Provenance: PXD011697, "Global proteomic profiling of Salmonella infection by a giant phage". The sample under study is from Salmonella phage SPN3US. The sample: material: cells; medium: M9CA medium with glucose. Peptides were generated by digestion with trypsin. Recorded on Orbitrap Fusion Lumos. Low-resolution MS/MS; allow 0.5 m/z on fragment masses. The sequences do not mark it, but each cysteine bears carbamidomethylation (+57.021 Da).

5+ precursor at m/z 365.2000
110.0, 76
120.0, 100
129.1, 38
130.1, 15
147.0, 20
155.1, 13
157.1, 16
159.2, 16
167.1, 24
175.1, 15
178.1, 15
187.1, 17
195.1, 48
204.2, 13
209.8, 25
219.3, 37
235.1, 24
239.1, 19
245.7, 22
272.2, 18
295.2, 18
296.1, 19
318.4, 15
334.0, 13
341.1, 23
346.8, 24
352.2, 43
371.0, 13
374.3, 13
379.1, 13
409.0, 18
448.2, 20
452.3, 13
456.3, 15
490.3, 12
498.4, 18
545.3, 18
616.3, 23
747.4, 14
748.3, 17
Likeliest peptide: (+26.02)-TKPHVNVGTIGHVDHGK, 80%
Assignments: 147.0: y1, 204.2: y2, 341.1: y3, 456.3: y4, 346.8: y6^2+, 490.3: b4, 245.7: b4^2+, 295.2: b5^2+, 352.2: b6^2+, 187.1: y2-NH3, 239.1: b2-NH3, 129.1: y1-H2O or b2^2+, 110.0: imm. H